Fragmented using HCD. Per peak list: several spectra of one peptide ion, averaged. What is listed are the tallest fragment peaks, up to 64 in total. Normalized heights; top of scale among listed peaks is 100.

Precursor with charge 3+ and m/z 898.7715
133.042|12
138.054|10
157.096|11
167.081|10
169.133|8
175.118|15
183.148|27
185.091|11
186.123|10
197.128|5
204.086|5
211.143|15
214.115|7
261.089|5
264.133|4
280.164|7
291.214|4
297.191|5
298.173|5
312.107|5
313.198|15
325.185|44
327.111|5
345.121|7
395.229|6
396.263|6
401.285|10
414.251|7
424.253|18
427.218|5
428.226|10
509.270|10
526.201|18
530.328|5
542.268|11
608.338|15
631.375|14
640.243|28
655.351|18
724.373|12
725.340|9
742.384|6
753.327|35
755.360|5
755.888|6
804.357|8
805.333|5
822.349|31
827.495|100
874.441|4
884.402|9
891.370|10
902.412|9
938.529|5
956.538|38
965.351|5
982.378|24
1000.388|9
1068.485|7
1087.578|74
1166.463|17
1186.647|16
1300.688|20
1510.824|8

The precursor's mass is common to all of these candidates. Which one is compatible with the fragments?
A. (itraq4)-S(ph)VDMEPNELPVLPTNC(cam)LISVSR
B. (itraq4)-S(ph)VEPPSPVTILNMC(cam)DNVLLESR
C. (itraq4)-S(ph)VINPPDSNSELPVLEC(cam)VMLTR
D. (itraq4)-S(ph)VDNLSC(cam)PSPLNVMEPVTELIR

Result: D, (itraq4)-S(ph)VDNLSC(cam)PSPLNVMEPVTELIR. Per candidate, the matched b and y ions number 3 for A, 2 for B, 3 for C and 16 for D.

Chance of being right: 99%
Peaks accounted for:
* 175.118 = y1
* 401.285 = y3
* 530.328 = y4
* 631.375 = y5
* 827.495 = y7
* 414.251 = y7^2
* 956.538 = y8
* 1087.578 = y9
* 1186.647 = y10
* 1300.688 = y11
* 1510.824 = y13
* 312.107 = b1
* 526.201 = b3
* 640.243 = b4
* 753.327 = b5
* 1000.388 = b7
* 938.529 = y8-18
* 313.198 = b2-98
* 428.226 = b3-98
* 542.268 = b4-98
* 655.351 = b5-98
* 742.384 = b6-98
* 822.349 = b6-18
* 902.412 = b7-98
* 982.378 = b7-18
* 1166.463 = b9-18
* 725.340 = a5
* 157.096 = PS-28 internal
* 167.081 = PS-18 internal
* 169.133 = PV-28 internal
* 183.148 = PL-28 internal
* 185.091 = PS internal
* 186.123 = NV-28 internal
* 197.128 = PV internal
* 211.143 = PL internal
* 214.115 = NV internal
* 261.089 = ME internal
* 280.164 = SPL-18 internal
* 298.173 = SPL internal
* 325.185 = PLN internal
* 327.111 = SC(cam)P-18 internal
* 345.121 = SC(cam)P internal
* 395.229 = PSPL internal
* 424.253 = PLNV internal
* 427.218 = EPVT internal
* 509.270 = PSPLN internal
* 608.338 = PSPLNV internal
* 133.042 = Imm-C(cam)